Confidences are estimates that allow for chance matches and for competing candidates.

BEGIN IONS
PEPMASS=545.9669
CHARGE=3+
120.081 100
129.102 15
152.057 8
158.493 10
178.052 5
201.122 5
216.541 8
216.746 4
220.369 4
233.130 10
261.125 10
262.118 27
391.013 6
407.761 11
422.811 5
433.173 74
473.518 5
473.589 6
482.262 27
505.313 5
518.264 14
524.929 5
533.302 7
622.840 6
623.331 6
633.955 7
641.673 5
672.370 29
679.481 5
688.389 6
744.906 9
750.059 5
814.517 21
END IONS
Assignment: FNLQDGFPLVTTKR
Reliability: 0.90
Modifications: none; Molecular formula: C75H118N20O21; Calculated mass: 1634.8780 Da; Mass error: +0.5 ppm; Bond coverage: 4 of 13; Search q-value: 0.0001; Precursor neutral mass: 1634.879 Da
Fragment annotation: 120.081 is immonium F, 262.118 is b2, 407.761 is y7(2+), 505.313 is y4, 622.840 is y11-NH3(2+), 744.906 is y13(2+), 814.517 is y7

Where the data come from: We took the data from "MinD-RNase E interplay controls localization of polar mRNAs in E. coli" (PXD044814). The analysed material came from Escherichia coli. The protein sample was treated with trypsin for digestion. Recorded on Q Exactive Plus. The software merged each recognised isotope cluster into one peak at charge 1.